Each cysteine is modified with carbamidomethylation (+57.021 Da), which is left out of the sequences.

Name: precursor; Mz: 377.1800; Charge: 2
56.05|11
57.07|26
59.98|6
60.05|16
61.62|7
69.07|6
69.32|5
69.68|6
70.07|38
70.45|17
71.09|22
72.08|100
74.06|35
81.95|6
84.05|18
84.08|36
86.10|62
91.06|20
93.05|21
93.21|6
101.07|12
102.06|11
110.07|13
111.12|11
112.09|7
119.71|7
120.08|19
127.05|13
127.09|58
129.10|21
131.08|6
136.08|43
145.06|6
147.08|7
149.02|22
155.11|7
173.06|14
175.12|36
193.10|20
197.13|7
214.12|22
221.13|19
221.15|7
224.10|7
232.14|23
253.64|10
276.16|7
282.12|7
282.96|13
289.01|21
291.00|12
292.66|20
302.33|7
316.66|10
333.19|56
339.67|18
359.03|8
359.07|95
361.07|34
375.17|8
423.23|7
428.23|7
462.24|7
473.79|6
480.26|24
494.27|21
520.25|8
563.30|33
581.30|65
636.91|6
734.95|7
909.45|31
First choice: GDTFTGR
Match confidence: 0.95
Mods: none | Matched intensity: 23% | Bonds covered: 5 of 6 | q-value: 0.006 | From protein: LPS-assembly protein LptD (lptD, Q9I5U2) | Residues: 460-466
Labelled peaks: 74.06: imm. T | 112.09: imm. R-17 | 120.08: imm. F | 145.06: a2 | 173.06: b2 | 175.12: y1 | 232.14: y2 | 333.19: y3 | 339.67: y6-18^2 | 480.26: y4 | 563.30: y5-18 | 581.30: y5

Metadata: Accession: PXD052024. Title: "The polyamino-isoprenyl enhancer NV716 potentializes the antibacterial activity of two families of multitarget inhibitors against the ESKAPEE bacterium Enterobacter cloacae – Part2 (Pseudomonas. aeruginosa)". Source organism: Pseudomonas aeruginosa BWHPSA046. Sample details: strain: PAO1; material: total cell lysate; extract: streptavidin enrichment of desthiobiotin-clicked proteins. The protease here was trypsin. Source instrument: Q Exactive Plus. Charge deconvolution was applied to those fragments whose charge was readable.